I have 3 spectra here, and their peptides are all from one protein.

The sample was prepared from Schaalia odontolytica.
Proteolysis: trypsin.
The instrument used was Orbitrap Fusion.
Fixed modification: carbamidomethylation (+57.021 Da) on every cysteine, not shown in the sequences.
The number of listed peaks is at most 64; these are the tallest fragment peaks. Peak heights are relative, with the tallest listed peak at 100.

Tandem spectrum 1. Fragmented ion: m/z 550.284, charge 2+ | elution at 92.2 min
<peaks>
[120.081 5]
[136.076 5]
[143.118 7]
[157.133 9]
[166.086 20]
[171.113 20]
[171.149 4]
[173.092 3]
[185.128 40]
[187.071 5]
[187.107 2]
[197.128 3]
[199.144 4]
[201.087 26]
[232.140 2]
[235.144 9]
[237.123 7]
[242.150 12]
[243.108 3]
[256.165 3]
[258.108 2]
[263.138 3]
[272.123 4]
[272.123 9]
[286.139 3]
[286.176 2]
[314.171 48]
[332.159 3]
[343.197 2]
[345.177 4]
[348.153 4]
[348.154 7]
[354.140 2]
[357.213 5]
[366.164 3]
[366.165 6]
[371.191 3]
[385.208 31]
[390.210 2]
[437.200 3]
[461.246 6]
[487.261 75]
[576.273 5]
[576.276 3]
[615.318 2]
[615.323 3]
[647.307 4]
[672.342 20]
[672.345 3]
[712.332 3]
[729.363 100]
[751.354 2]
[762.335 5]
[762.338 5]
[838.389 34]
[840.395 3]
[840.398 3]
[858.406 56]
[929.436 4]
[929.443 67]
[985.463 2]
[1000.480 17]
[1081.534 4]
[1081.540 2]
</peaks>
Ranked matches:
1. VAAEGGQPASGR | strong
Annotated peaks: a2 (143.118), b2 (171.113), int(AE-CO) (173.092), int(EG) (187.071), int(AE) (201.087), y2 (232.140), b3 (242.150), int(GGQ) (243.108), int(AEG) (258.108), int(AAE) (272.123), a4 (343.197), b4 (371.191), y4 (390.210), y5 (487.261), y6 (615.323), y7 (672.342), y8-NH3 (712.332), y8 (729.363), y9-H2O (840.395), y9 (858.406), y10 (929.443), y11 (1000.480)

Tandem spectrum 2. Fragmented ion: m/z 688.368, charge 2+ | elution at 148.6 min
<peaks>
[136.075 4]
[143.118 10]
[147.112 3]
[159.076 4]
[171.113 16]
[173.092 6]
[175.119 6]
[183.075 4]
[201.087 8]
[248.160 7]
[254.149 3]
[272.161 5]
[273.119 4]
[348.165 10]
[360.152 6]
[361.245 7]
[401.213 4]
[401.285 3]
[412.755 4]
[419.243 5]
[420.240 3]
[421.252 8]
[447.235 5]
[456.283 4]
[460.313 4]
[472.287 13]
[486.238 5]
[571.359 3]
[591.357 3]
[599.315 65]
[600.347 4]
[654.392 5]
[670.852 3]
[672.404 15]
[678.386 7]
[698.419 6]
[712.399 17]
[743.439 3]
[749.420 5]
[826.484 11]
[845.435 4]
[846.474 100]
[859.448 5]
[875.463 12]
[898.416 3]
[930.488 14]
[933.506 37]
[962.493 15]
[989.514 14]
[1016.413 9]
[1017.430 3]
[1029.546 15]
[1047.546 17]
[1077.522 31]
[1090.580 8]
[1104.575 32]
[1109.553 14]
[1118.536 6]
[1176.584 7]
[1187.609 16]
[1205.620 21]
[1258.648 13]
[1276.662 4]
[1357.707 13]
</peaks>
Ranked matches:
1. VATGNSPASMVLTK | very strong
Annotated peaks: a2 (143.118), y1 (147.112), int(TG) (159.076), b2 (171.113), int(AT) (173.092), y2 (248.160), b3-H2O (254.149), b3 (272.161), int(TGN) (273.119), int(TGNS) (360.152), y3 (361.245), y4 (460.313), int(PASMV) (486.238), y5 (591.357), y6 (678.386), y7 (749.420), y8 (846.474), b10-H2O (898.416), y9 (933.506), y10-H2O (1029.546), y10 (1047.546), y11 (1104.575), y12-H2O (1187.609), y12 (1205.620), y13-H2O (1258.648), y13 (1276.662)

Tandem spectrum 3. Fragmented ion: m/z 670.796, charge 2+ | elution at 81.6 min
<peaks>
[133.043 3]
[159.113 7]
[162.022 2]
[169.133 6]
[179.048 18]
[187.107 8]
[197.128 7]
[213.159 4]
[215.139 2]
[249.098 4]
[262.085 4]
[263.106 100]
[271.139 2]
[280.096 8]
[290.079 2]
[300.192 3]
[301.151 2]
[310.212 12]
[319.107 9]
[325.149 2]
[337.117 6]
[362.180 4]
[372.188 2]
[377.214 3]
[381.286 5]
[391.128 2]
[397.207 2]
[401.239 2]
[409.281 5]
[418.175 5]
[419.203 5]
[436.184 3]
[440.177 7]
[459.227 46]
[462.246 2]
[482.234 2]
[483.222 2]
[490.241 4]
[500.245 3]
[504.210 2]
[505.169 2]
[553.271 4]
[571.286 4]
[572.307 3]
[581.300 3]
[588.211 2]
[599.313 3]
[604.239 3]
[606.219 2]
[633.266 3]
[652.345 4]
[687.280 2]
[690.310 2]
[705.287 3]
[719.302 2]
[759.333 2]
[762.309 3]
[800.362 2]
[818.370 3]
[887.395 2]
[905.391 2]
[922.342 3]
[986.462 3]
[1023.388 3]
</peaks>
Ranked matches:
1. SVLTCESQVGTC | very strong
Annotated peaks: immonium C(cam) (133.043), a2 (159.113), y1 (179.048), b2 (187.107), y2-H2O (262.085), y2 (280.096), b3 (300.192), y3-H2O (319.107), y3 (337.117), int(SQVG) (372.188), int(TCE) (391.128), b4 (401.239), y4-H2O (418.175), y4 (436.184), int(LTCE) (504.210), int(CESQ) (505.169), y6-H2O (633.266), b6 (690.310), b7-H2O (759.333), y7-H2O (762.309), b8-H2O (887.395), y8-H2O (922.342), b9-H2O (986.462), y9-H2O (1023.388)

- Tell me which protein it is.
  DNA-directed RNA polymerase subunit beta' (rpoC, A0A0V8RY84).

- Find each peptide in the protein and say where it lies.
  VATGNSPASMVLTK (303-316), SVLTCESQVGTC (966-977), VAAEGGQPASGR (1186-1197).

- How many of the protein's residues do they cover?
  3% coverage, from 38 of 1306 residues.